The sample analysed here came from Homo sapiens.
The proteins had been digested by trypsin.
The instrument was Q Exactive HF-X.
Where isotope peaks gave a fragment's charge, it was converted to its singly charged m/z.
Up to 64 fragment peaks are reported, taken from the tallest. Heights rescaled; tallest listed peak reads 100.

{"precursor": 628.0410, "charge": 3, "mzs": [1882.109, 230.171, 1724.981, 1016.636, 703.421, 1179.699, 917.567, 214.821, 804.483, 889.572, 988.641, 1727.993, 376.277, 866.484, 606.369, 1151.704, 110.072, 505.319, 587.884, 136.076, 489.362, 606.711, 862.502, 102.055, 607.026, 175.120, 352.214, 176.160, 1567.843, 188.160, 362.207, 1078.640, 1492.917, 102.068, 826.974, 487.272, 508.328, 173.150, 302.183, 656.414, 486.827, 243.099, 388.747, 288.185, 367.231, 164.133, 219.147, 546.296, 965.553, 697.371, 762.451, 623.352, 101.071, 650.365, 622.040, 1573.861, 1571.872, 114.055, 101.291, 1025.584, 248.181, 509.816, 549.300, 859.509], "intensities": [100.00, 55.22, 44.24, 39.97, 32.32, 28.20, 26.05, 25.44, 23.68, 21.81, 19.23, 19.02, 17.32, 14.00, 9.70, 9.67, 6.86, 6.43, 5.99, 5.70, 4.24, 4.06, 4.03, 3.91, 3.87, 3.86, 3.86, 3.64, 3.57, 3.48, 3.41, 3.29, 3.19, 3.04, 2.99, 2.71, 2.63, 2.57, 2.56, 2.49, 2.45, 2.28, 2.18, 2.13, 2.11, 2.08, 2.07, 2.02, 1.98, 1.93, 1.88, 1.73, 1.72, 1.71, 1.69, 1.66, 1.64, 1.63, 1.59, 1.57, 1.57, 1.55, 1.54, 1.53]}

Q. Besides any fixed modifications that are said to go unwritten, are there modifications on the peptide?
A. Modified: yes (a TMT 6/10/11-plex tag on the N-terminus, carbamidomethylation on C1, a TMT 6/10/11-plex tag on K3 and a TMT 6/10/11-plex tag on K10).

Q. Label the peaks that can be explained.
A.
| m/z | ion |
|---|---|
| 1882.11 | prec |
| 230.17 | cleaved tag |
| 1016.64 | b5 |
| 703.42 | y4 |
| 1179.70 | b6 |
| 917.57 | b4 |
| 804.48 | b3 |
| 889.57 | a4 |
| 988.64 | a5 |
| 376.28 | y1 |
| 866.48 | y5 |
| 606.37 | y3 |
| 1151.70 | a6 |
| 505.32 | y2 |
| 136.08 | Y immonium |
| 102.06 | E immonium |
| 352.21 | y4²⁺ |
| 362.21 | a1 |
| 1078.64 | y7 |
| 1492.92 | y9 |
| 965.55 | y6 |
| 622.04 | prec-H2O³⁺ |

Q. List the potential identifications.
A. [TMT6plex]-C[Carbamidomethyl]GK[TMT6plex]IVYPTEK[TMT6plex]
How sure: firm

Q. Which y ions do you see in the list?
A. y1, y2, y3, y4, y5, y6, y7 and y9.

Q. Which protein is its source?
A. LIM and SH3 domain protein 1 (LASP1, Q14847), residues 8 to 17.